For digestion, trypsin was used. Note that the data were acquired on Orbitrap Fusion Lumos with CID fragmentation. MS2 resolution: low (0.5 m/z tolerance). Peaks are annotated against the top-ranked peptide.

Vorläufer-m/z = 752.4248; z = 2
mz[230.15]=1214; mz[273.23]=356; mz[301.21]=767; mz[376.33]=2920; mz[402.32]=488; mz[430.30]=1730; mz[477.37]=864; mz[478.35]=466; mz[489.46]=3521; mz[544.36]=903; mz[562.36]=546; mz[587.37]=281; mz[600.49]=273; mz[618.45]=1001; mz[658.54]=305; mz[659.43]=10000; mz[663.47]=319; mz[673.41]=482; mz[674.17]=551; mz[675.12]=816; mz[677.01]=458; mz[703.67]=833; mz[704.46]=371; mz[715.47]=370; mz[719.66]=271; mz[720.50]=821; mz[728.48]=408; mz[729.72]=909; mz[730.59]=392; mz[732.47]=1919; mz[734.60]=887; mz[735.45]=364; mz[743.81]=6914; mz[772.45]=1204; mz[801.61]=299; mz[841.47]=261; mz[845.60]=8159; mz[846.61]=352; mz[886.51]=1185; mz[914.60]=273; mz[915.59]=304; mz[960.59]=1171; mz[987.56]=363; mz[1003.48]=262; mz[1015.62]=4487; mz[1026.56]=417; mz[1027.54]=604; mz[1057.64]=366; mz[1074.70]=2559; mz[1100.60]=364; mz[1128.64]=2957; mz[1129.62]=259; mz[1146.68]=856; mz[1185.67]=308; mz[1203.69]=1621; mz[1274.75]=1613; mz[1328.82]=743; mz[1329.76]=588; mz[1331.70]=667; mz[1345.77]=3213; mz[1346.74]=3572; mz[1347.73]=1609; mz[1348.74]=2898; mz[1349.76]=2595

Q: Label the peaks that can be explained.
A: {"376.33": "y1", "489.46": "y2", "618.45": "y3", "732.47": "y4", "845.60": "y5", "960.59": "y6", "1074.70": "y7", "1203.69": "y8", "301.21": "b1", "430.30": "b2", "544.36": "b3", "659.43": "b4", "772.45": "b5", "886.51": "b6", "1015.62": "b7", "1128.64": "b8", "600.49": "y3-H2O", "715.47": "y4-NH3", "1057.64": "y7-NH3", "1185.67": "y8-H2O", "273.23": "a1", "402.32": "a2", "987.56": "a7", "1100.60": "a8", "743.81": "parent-H2O++", "846.61": "y5 M+1", "1129.62": "b8 M+1"}

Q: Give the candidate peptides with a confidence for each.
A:
1) (+229.16)-AENDLNELK(+229.16): 99%